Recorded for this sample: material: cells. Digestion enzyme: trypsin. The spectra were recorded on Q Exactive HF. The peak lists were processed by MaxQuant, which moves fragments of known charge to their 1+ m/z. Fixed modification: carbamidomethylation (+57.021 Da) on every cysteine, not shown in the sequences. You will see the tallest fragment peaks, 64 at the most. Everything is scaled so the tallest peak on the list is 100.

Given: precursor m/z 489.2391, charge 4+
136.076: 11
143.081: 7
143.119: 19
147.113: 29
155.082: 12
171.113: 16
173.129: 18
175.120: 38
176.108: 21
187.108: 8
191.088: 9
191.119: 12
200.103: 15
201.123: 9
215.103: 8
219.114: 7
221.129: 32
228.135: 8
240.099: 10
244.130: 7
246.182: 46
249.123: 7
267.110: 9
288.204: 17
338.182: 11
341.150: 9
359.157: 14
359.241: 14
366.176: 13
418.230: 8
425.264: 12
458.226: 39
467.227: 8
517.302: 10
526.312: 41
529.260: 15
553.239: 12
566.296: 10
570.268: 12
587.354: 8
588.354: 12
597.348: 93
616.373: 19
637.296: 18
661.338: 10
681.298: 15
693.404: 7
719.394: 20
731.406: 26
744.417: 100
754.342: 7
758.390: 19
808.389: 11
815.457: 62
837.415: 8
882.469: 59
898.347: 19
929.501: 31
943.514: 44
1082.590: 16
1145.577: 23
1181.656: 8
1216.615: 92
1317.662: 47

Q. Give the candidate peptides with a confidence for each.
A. AASHGEQCGLGAAFATHLR
Reliability: confident

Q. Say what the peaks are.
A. 143.081 is b2, 175.120 is y1, 176.108 is y4^3, 200.103 is GAA internal, 228.135 is GLG internal, 288.204 is y2, 341.150 is b7^2, 425.264 is y3, 526.312 is y4, 553.239 is b6, 597.348 is y5, 681.298 is b7, 744.417 is y6, 815.457 is y7, 898.347 is b9, 943.514 is y9